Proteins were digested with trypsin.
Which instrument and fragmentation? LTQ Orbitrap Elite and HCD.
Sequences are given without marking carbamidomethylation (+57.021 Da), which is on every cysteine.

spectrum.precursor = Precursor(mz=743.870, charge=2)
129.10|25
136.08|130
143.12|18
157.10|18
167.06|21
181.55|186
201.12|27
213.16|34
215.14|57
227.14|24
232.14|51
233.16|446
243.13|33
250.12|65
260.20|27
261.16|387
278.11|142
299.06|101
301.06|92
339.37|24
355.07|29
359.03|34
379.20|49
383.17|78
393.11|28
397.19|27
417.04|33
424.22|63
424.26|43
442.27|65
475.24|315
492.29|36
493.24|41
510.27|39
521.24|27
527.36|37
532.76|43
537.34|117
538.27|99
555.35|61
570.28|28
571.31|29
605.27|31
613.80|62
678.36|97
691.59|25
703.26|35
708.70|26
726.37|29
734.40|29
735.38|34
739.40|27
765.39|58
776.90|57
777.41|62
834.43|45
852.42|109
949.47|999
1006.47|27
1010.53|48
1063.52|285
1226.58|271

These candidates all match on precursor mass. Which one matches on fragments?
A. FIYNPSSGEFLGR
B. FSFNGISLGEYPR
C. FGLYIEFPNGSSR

It is A, FIYNPSSGEFLGR.

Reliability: 99%
Labelled peaks:
* 232.14 = y2
* 492.29 = y4
* 678.36 = y6
* 765.39 = y7
* 852.42 = y8
* 949.47 = y9
* 475.24 = y9++
* 1063.52 = y10
* 1226.58 = y11
* 613.80 = y11++
* 261.16 = b2
* 424.22 = b3
* 538.27 = b4
* 521.24 = b4-NH3
* 233.16 = a2
* 510.27 = a4
* 250.12 = int YN-CO
* 278.11 = int YN
* 136.08 = imm. Y